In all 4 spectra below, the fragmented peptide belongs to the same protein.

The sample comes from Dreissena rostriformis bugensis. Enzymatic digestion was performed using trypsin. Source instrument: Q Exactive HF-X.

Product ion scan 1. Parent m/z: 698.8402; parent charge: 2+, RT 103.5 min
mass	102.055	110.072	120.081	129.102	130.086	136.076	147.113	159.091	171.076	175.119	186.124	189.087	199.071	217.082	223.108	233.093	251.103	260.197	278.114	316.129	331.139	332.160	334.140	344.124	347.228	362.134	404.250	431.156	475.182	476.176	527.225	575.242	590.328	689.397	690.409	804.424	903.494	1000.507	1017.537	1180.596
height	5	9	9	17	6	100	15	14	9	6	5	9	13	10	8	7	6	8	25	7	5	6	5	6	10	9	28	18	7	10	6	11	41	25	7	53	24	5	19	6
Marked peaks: 147.113 is y1 +K, 260.197 is y2 +I, 347.228 is y3 +S, 404.250 is y4 +G, 590.328 is y5 +W, 689.397 is y6 +V, 804.424 is y7 +D, 903.494 is y8 +V, 1017.537 is y9 +N, 1180.596 is y10 +Y, 217.082 is b2 +ES, 129.102 is y1-H2O, 130.086 is y1-NH3, 1000.507 is y9-NH3, 199.071 is b2-H2O, 362.134 is b3-H2O, 476.176 is b4-H2O, 575.242 is b5-H2O, 102.055 is a1, 189.087 is a2, 223.108 is internal SY-CO, 233.093 is internal SY-H2O, 251.103 is internal SY, 278.114 is internal YN, 331.139 is internal WGS, 136.076 is imm(Y), 159.091 is imm(W)
Best match: ESYNVDVWGSIK (0.99)

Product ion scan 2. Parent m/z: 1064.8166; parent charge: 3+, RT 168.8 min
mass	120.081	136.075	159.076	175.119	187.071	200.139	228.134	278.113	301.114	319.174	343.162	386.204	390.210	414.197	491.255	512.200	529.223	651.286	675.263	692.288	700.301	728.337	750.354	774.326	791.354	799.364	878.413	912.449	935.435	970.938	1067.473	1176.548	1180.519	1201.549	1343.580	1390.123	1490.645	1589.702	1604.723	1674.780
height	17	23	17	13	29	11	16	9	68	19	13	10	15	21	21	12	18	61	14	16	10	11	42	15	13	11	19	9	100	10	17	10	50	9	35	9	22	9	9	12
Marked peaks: 175.119 is y1 +R, 319.174 is y3 +GS, 390.210 is y4 +A, 491.255 is y5 +T, 651.286 is y6 +C[Carbamidomethyl], 750.354 is y7 +V, 878.413 is y8 +Q, 935.435 is y9 +G, 1180.519 is y11 +NM, 1343.580 is y12 +Y, 1490.645 is y13 +F, 1674.780 is y15 +AL, 1201.549 is y21++, 1390.123 is y24++ +DYV, 187.071 is b2 +DA, 301.114 is b3 +N, 414.197 is b4 +L, 529.223 is b5 +D, 692.288 is b6 +Y, 791.354 is b7 +V, 1589.702 is b14, 512.200 is b5-NH3, 675.263 is b6-NH3, 774.326 is b7-NH3, 159.076 is a2, 386.204 is a4, 200.139 is internal NL-CO, 228.134 is internal NL, 278.113 is internal YN, 343.162 is internal NLD, 120.081 is imm(F), 136.075 is imm(Y)
Best match: DANLDYVVEYAHQALFYNMGQVC[Carbamidomethyl]TAGSR (0.99)

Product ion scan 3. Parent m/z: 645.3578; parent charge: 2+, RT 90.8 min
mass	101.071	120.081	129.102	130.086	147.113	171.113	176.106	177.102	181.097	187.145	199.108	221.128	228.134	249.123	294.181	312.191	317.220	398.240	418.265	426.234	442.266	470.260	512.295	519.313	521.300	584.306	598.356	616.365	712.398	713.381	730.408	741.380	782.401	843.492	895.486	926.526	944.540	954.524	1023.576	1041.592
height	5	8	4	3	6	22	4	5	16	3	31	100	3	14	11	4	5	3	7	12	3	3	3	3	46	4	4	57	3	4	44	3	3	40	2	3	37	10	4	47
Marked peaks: 147.113 is y1 +K, 317.220 is y3 +GL, 418.265 is y4 +T, 519.313 is y5 +T, 616.365 is y6 +P, 730.408 is y7 +N, 843.492 is y8 +I, 944.540 is y9 +T, 1041.592 is y10 +P, 521.300 is y10++, 249.123 is b2 +TF, 129.102 is y1-H2O, 130.086 is y1-NH3, 598.356 is y6-H2O, 712.398 is y7-H2O, 713.381 is y7-NH3, 926.526 is y9-H2O, 1023.576 is y10-H2O, 512.295 is y10-H2O++, 221.128 is a2, 171.113 is internal GL, 181.097 is internal PT-H2O, 199.108 is internal PT, 228.134 is internal IN, 294.181 is internal PTI-H2O, 312.191 is internal PTI, 426.234 is internal PTIN, 470.260 is internal PTTGL, 120.081 is imm(F)
Best match: TFPTINPTTGLK (0.99)

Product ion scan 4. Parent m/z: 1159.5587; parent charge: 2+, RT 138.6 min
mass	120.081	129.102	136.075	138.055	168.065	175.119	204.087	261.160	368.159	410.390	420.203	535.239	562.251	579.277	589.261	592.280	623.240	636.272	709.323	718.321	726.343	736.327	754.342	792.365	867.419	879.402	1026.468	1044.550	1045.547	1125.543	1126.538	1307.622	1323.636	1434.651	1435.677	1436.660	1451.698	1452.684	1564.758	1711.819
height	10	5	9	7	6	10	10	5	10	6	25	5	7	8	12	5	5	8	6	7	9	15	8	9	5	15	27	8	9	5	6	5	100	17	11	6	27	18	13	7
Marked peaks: 175.119 is y1 +R, 420.203 is y3 +NM, 535.239 is y4 +D, 636.272 is y5 +T, 792.365 is y7 +GV, 879.402 is y8 +S, 1026.468 is y9 +F, 1125.543 is y10 +V, 1323.636 is y12 +PT, 1451.698 is y13 +Q, 726.343 is y13++, 1564.758 is y14 +I, 1711.819 is y15 +F, 754.342 is b7, 867.419 is b8 +I, 718.321 is y6-NH3, 1434.651 is y13-NH3, 589.261 is b6-H2O, 736.327 is b7-H2O, 261.160 is internal FI, 368.159 is internal GYF, 120.081 is imm(F), 136.075 is imm(Y), 1126.538 is y10 isotope
Best match: LGSEGYFIQPTVFSGVTDNMR (0.99)

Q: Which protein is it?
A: Aldehyde dehydrogenase (DPMN_143499, A0A9D4GH85, Dreissena polymorpha).

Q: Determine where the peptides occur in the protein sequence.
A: TFPTINPTTGLK (32-43), ESYNVDVWGSIK (112-123), DANLDYVVEYAHQALFYNMGQVCTAGSR (276-303), LGSEGYFIQPTVFSGVTDNMR (370-390).

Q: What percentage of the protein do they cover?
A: 73 of the 495 residues, or 15%.